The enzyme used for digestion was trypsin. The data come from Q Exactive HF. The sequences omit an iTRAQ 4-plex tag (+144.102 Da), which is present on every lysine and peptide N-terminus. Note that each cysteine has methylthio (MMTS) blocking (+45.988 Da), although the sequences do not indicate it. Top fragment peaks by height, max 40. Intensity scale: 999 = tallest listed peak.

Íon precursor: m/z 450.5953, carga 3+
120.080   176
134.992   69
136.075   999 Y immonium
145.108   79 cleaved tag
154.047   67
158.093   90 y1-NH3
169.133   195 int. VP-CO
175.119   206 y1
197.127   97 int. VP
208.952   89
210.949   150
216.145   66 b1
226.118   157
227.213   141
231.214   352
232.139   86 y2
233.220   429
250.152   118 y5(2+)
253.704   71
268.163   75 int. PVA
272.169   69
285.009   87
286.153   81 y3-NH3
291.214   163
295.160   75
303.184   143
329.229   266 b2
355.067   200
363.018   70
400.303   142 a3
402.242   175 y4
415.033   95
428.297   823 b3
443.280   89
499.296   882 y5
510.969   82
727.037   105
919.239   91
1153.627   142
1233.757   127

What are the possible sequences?
ALVPYYPVAGR
Posterior probability: 99%

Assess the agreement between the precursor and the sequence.
Calculated m/z 450.5948 implies an error of +1.2 ppm.